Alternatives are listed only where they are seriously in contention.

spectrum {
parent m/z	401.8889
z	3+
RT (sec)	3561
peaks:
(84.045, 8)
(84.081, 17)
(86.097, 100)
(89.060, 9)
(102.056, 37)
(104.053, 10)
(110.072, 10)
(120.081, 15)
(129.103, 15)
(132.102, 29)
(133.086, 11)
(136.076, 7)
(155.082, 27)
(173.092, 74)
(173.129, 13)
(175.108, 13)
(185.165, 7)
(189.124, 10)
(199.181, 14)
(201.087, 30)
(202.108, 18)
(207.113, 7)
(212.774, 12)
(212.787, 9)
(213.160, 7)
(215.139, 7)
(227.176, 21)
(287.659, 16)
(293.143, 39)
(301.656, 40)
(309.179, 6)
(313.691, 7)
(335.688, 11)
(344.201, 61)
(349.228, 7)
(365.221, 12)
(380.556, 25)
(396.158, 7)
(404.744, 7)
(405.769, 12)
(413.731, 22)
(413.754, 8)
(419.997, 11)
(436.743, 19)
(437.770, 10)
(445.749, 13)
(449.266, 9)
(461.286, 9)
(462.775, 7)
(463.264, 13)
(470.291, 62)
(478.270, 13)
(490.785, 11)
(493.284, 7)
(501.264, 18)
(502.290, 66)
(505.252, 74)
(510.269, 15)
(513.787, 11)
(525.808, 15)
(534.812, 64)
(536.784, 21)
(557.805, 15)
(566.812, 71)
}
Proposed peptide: AEERALRVM[Oxidation]L (0.99)
Modifications: oxidation on M9
Cleavages seen: 6 of 9
Observed mass: 1202.645 Da
Residues whose order the peaks leave open: R4-R7
Marked peaks: 84.045 -> imm. E-H2O, 86.097 -> imm. L/I, 102.056 -> imm. E, 104.053 -> imm. M, 132.102 -> y1, 173.092 -> a2, 201.087 -> b2, 215.139 -> y2-CH4SO, 380.556 -> precursor-CH4SO+++, 405.769 -> y7-CH4SO++, 413.731 -> b7++, 437.770 -> y7++, 463.264 -> b8++, 470.291 -> y8-CH4SO++, 493.284 -> y8-H2O++, 502.290 -> y8++, 534.812 -> y9-CH4SO++, 536.784 -> b9++, 557.805 -> y9-H2O++, 566.812 -> y9++

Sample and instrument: The sample was sourced from Homo sapiens. HLA-I complexes immunoprecipitated with cross-linked W6/32 antibody from 10^8 cells, C18 desalting, iRT spike-in; Easy-nLC 1200 with 450 mm C18 column, 120 min gradient, Q Exactive HF-X, DDA Top20 and DIA. The sample: strain: HAP1; material: cultured cells; extract: HLA class I immunopeptides (W6/32 immunoprecipitation). Undigested sample; no protease applied. MS/MS fragmentation: HCD.